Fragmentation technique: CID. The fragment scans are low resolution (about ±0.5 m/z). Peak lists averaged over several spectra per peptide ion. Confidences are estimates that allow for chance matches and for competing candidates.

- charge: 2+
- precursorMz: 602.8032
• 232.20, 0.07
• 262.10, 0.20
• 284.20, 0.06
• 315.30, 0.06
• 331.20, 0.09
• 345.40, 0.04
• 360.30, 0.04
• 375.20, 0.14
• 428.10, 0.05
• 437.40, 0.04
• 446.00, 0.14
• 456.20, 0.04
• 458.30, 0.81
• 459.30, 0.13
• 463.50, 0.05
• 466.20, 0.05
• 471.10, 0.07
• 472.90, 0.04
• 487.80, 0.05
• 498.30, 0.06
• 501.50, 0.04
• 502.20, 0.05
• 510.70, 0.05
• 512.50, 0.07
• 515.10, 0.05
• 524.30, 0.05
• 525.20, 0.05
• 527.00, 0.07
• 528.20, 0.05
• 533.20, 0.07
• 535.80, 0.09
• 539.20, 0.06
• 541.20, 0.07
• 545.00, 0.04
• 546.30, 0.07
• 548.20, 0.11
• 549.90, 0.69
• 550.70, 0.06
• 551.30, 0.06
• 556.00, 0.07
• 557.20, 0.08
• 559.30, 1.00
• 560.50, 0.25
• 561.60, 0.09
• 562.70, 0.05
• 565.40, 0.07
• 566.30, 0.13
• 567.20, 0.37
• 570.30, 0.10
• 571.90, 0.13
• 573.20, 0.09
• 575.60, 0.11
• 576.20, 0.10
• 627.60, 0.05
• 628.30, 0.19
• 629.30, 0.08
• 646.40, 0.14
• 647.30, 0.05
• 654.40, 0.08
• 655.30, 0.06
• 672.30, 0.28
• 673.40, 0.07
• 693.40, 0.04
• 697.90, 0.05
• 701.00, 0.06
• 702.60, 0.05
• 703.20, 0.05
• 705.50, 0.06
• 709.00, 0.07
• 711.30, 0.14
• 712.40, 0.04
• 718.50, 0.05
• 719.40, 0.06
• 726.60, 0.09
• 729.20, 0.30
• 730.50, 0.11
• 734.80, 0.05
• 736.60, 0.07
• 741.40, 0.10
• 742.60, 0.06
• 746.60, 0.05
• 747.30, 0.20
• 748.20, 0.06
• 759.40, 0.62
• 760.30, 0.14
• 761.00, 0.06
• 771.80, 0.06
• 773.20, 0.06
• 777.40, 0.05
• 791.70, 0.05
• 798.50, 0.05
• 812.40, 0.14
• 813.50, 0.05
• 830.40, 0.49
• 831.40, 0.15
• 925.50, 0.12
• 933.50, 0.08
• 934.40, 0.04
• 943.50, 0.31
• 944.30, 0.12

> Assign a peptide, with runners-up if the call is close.
TC[Carbamidomethyl]LASLTPEGR, probability 0.99

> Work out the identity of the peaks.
{"y2": 232.20, "b2": 262.10, "b3": 375.20, "b4-H2O": 428.10, "y4": 458.30, "y4 isotope": 459.30, "b5": 533.20, "y5": 559.30, "b6-H2O": 628.30, "b6-H2O isotope": 629.30, "b6": 646.40, "b6 isotope": 647.30, "y6-H2O": 654.40, "y6": 672.30, "y6 isotope": 673.40, "y7-H2O": 741.40, "y7-H2O isotope": 742.60, "b7": 747.30, "b7 isotope": 748.20, "y7": 759.40, "y7 isotope": 760.30, "y8-H2O": 812.40, "y8": 830.40, "y8 isotope": 831.40, "y9-H2O": 925.50, "y9": 943.50}